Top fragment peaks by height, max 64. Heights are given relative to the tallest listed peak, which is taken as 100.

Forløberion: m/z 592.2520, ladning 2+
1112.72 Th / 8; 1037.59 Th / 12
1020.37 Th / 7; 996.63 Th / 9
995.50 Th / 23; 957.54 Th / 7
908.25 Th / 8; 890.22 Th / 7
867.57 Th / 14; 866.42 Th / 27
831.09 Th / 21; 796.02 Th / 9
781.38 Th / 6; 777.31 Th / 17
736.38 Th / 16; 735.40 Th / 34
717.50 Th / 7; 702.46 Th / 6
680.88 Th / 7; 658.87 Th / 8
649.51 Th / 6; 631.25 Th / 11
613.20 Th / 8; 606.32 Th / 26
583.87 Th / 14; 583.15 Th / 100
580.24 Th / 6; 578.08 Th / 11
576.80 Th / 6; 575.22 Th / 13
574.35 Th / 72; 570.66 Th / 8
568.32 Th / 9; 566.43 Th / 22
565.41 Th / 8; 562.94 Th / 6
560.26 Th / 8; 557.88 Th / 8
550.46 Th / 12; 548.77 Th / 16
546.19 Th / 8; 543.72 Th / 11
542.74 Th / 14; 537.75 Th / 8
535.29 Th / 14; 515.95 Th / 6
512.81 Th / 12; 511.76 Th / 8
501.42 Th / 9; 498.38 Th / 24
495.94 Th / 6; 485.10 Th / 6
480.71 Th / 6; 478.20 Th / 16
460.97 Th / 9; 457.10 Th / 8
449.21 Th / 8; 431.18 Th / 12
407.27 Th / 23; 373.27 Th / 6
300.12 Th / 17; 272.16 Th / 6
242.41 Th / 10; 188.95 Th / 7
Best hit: STEMEAQMEK - 0.99
Intensity explained: 48%
Backbone bonds with an ion: 8 of 9
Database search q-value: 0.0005
From protein: Cortactin-binding protein 2 (CTTNBP2, Q8WZ74)
Residues: 220-229
Observed mass: 1182.489 Da
Fragment assignments: 583.15 is prec-H2O^2 | 735.40 is y6 | 866.42 is y7 | 606.32 is y5 | 498.38 is y8^2 | 995.50 is y8 | 407.27 is y3 | 300.12 is b3-H2O | 777.31 is b7 | 548.77 is y9^2 | 736.38 is y6+i | 535.29 is y4 | 867.57 is y7+i | 431.18 is b4-H2O | 631.25 is b6-H2O | 996.63 is y8+i | 449.21 is b4 | 908.25 is b8 | 560.26 is b5-H2O | 717.50 is y6-H2O | 1020.37 is b9-NH3

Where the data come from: Taxon: Homo sapiens. Sample conditions: strain: CAL-51; material: cell lysate immunoprecipitate; health: breast carcinoma; treatment: control IgG; extract: SDS-PAGE gel band above 170 kDa. The digesting enzyme was trypsin. The peptides were measured on LTQ Orbitrap Elite. Fragment m/z values are accurate only to about 0.5.